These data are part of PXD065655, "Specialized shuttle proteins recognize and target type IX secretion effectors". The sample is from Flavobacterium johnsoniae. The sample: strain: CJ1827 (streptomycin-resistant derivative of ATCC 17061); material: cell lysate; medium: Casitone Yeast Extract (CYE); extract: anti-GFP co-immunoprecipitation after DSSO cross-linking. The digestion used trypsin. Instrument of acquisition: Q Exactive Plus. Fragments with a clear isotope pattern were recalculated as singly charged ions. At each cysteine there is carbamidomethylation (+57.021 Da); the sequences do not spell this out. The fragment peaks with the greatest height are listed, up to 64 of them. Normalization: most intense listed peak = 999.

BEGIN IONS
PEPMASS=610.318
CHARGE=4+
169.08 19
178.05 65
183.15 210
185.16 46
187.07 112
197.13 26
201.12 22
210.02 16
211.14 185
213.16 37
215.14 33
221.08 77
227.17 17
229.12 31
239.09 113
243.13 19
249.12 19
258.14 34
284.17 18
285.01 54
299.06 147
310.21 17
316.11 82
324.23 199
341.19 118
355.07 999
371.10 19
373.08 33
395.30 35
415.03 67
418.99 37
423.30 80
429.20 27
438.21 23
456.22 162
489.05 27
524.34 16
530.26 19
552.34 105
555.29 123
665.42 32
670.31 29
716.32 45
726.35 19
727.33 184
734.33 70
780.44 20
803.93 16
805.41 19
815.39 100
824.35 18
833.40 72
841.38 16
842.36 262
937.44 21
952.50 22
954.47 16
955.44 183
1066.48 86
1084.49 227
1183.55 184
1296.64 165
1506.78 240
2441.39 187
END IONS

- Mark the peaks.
  284.17	y2+ +HK
341.19	y3+ +G
456.22	y4+ +N[+0.9840]
555.29	y5+ +V
670.31	y6+ +D
727.33	y7+ +G
842.36	y8+ +D
955.44	y9+ +L
1084.49	y10+ +E
1183.55	y11+ +V
1296.64	y12+ +L
1506.78	y14+ +PI
187.07	b2+ +GE
316.11	b3+ +E
429.20	b4+ +L
734.33	b7+ +FTG
833.40	b8+ +V
438.21	y4-H2O+
824.35	y8-H2O+
937.44	y9-H2O+
1066.48	y10-H2O+
716.32	b7-H2O+
815.39	b8-H2O+
805.41	a8+
183.15	int(PI-CO)
185.16	int(LV-CO)
197.13	int(VP)
201.12	int(VE-CO)
211.14	int(PI)
213.16	int(LV)
215.14	int(EL-CO)
227.17	int(IL)
229.12	int(VE)
243.13	int(EL)
249.12	int(FT)
258.14	int(TGV)
310.21	int(VPI)
324.23	int(PIL)
423.30	int(VPIL)
552.34	int(PILVE)
665.42	int(PILVEL)

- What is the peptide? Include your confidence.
  #1 GEELFTGVVPILVELDGDVN[+0.9840]GHK (0.99)

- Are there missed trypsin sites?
  Zero missed sites.